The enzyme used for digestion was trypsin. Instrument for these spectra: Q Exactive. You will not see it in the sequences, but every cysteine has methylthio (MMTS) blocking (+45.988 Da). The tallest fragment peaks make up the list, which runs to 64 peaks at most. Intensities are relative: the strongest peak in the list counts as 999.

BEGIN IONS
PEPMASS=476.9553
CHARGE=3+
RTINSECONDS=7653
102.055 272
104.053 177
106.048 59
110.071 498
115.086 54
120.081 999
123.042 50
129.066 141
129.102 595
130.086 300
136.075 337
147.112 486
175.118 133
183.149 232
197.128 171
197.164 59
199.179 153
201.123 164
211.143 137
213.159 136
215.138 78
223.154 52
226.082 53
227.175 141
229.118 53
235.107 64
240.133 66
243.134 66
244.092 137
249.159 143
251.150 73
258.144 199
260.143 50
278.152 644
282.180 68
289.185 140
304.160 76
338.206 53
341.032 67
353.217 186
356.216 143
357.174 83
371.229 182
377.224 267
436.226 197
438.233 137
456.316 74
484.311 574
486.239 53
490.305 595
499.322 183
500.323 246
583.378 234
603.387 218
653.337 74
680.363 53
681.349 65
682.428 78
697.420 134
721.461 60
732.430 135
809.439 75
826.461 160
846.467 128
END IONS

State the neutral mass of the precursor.
1427.844 Da; that is (m/z − 1.00728) times 3.

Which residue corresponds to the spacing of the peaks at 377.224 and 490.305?
The spacing of 113.081 matches leucine or isoleucine (L/I), whose residue mass is 113.084.

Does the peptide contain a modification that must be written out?
The answer is no.

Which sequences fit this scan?
KELIVNEILVMK
Reliability: 99%

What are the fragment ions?
102.055 imm. E, 104.053 imm. M, 129.102 y1-H2O, 130.086 y1-NH3, 147.112 y1, 199.179 LI-CO internal, 213.159 IV internal, 215.138 EL-CO internal, 226.082 NE-H2O internal, 227.175 LI internal, 240.133 b2-H2O, 243.134 EL internal, 244.092 NE internal, 258.144 b2, 260.143 y2-H2O, 278.152 y2, 338.206 ELI-H2O internal, 353.217 b3-H2O, 356.216 ELI internal, 357.174 NEI internal, 371.229 b3, 377.224 y3, 456.316 a4, 484.311 b4, 490.305 y4, 583.378 b5, 603.387 y5, 697.420 b6, 732.430 y6, 809.439 b7-NH3, 826.461 b7, 846.467 y7